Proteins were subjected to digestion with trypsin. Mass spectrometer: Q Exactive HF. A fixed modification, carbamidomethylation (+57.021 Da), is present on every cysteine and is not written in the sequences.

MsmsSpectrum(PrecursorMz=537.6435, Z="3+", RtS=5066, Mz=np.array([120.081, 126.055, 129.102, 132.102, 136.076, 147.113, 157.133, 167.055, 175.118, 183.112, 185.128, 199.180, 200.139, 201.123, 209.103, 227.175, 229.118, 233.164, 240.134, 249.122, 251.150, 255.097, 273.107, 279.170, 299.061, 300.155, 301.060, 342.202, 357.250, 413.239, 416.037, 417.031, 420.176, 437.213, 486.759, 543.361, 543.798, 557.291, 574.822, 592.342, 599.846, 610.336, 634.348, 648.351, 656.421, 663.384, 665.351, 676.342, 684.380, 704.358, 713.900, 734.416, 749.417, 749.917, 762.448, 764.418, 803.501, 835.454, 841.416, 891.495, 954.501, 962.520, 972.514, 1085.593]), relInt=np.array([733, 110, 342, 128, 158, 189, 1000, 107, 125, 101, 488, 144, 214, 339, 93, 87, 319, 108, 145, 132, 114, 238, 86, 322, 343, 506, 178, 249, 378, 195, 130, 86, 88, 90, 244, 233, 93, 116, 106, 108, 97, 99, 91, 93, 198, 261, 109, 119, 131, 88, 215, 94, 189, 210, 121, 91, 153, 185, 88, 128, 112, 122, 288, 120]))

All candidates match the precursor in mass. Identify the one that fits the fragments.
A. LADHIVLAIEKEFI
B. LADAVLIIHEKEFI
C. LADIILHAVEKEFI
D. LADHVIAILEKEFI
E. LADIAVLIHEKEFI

C, that is, LADIILHAVEKEFI. Match counts for b and y ions: 9 for A, 7 for B, 14 for C, 8 for D and 9 for E.

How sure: very strong
Fragment annotation:
a2 157.133
imm F 120.081
b3 300.155
b2 185.128
internal-DI-CO 201.123
y2 279.170
internal-DI 229.118
y8 972.514
internal-DII 342.202
y8^2 486.759
y12^2 713.900
y13^2 iso1 749.917
b4 413.239
y13^2 749.417
y7 835.454
internal-II-CO 199.180
y1 132.102
y9 1085.593
internal-LH 251.150
y8-H2O 954.501
y5 665.351
y10^2 599.846
internal-HA 209.103
y6 764.418
internal-HAVE 437.213
internal-II 227.175